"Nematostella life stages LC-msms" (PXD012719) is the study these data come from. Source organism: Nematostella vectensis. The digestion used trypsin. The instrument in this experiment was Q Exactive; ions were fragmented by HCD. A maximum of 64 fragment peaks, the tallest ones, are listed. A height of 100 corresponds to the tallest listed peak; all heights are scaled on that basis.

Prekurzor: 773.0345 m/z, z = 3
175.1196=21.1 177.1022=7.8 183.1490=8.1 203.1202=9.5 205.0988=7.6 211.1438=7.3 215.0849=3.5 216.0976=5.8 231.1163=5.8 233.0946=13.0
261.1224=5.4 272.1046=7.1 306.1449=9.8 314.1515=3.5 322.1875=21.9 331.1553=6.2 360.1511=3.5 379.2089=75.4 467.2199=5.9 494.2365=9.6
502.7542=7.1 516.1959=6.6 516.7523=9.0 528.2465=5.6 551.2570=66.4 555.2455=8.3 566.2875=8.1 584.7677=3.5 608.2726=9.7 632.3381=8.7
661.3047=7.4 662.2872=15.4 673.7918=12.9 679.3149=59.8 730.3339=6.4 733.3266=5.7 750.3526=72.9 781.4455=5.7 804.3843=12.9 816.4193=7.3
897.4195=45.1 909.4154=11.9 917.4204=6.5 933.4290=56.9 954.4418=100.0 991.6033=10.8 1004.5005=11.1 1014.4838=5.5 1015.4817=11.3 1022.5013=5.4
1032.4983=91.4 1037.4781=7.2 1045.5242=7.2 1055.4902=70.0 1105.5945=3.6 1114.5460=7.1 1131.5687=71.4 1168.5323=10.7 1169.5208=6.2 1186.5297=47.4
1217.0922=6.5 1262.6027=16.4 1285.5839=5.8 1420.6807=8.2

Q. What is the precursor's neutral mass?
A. With 1.00728 as the proton mass, (m/z − 1.00728) × 3 = 2316.082 Da.

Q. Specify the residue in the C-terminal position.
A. R = arginine.

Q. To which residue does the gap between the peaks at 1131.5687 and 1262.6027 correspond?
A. Gap 131.0340: methionine (M), residue mass 131.0405.

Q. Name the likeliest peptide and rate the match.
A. KFLQDGDEVVMTGFAQGDGFR (very strong)

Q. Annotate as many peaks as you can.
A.
* 175.12 = y1
* 322.19 = y2
* 379.21 = y3
* 494.24 = y4
* 551.26 = y5
* 679.31 = y6
* 750.35 = y7
* 897.42 = y8
* 954.44 = y9
* 1055.49 = y10
* 528.25 = y10++
* 1186.53 = y11
* 730.33 = y20+++
* 632.34 = b5
* 804.38 = b7
* 933.43 = b8
* 467.22 = b8++
* 1032.50 = b9
* 516.75 = b9++
* 1131.57 = b10
* 566.29 = b10++
* 1262.60 = b11
* 1420.68 = b13
* 661.30 = y6-H2O
* 662.29 = y6-NH3
* 331.16 = y6-H2O++
* 733.33 = y7-NH3
* 1037.48 = y10-H2O
* 584.77 = y11-H2O++
* 1014.48 = b9-H2O
* 1015.48 = b9-NH3
* 1114.55 = b10-NH3
* 1004.50 = a9
* 177.10 = int(GF-CO)
* 203.12 = int(VM-CO)
* 205.10 = int(GF)
* 215.08 = int(MT-H2O)
* 231.12 = int(VM)
* 233.09 = int(MT)
* 306.14 = int(TGF)